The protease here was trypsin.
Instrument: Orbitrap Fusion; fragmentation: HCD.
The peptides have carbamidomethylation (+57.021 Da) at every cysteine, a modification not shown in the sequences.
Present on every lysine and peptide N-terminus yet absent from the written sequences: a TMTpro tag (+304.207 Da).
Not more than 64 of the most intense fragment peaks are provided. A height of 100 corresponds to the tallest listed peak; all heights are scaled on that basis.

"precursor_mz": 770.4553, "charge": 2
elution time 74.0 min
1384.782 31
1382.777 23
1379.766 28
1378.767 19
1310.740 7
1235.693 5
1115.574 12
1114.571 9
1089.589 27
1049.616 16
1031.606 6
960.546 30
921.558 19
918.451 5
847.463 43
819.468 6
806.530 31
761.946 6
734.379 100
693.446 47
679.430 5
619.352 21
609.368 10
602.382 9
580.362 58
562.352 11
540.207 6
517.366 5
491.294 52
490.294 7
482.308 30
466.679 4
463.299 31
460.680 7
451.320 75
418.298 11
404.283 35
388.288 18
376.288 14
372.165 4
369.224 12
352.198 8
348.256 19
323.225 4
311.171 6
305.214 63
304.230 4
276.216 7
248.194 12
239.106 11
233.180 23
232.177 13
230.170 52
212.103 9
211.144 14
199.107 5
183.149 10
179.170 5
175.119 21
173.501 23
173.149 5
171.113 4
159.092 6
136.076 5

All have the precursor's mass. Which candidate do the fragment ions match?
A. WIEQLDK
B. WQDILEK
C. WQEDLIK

Select B (WQDILEK).

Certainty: probable, 90%
Lower-ranked matches: WQDIIEK (unlikely, 10%)
Fragment ions under the best match: y1 at 451.320 | y2 at 580.362 | y3 at 693.446 | y4 at 806.530 | y5 at 921.558 | y6 at 1049.616 | b1 at 491.294 | b2 at 619.352 | b3 at 734.379 | b4 at 847.463 | b5 at 960.546 | b6 at 1089.589 | y2-H2O at 562.352 | y6-H2O at 1031.606 | a1 at 463.299 | a4 at 819.468 | p-NH3^2 at 761.946 | Imm-W at 159.092 | whole tag at 305.214